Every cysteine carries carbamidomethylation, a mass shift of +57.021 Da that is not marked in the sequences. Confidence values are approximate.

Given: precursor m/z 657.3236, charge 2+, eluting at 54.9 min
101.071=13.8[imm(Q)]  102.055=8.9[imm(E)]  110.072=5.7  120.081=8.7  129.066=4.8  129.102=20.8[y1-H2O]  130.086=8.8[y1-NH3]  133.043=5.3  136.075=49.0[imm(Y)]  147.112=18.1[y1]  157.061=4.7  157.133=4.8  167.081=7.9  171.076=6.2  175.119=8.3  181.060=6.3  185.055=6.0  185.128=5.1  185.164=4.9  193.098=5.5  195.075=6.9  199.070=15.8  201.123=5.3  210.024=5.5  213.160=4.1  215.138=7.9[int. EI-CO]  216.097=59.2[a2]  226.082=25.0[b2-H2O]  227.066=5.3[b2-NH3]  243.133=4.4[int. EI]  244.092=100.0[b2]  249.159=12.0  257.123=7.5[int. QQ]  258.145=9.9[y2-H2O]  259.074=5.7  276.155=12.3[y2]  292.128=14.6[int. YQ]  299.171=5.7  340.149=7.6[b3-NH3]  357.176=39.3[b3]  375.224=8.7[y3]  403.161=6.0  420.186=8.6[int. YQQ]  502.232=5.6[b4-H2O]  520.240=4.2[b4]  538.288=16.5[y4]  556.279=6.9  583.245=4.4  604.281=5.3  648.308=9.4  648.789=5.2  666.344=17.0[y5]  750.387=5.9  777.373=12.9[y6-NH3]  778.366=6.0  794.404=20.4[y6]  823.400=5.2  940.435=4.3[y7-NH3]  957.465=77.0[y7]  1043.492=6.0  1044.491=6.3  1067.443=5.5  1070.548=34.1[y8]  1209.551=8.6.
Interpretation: NEIYQQYVEK
Probability correct: 99%
Modifications: none
Error: +2.1 ppm
Share of listed intensity explained: 73%
Backbone bonds with an ion: 8 of 9
Protein match: glutamate--tRNA ligase (AXG93_1923s1220, A0A176VFJ1)
Species: Marchantia polymorpha
Observed mass: 1312.633 Da
Residues the ladder does not order: N1-E2

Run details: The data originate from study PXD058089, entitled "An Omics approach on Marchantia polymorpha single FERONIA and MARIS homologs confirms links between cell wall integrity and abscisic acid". Sampled organism(s): Marchantia polymorpha. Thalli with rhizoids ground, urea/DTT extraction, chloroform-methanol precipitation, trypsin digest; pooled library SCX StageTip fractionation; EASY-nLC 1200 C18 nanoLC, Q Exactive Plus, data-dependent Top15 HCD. Sample details: run type: fraction series; material: thallus with rhizoids; pooled conditions: Tak-1, Tak-2, Mpfer-1, Mpmri-1; extract: strong cation exchange fractionation; fraction: SCX fraction 6. Protease used: trypsin. Spectra were acquired by HCD fragmentation; the instrument was Q Exactive Plus.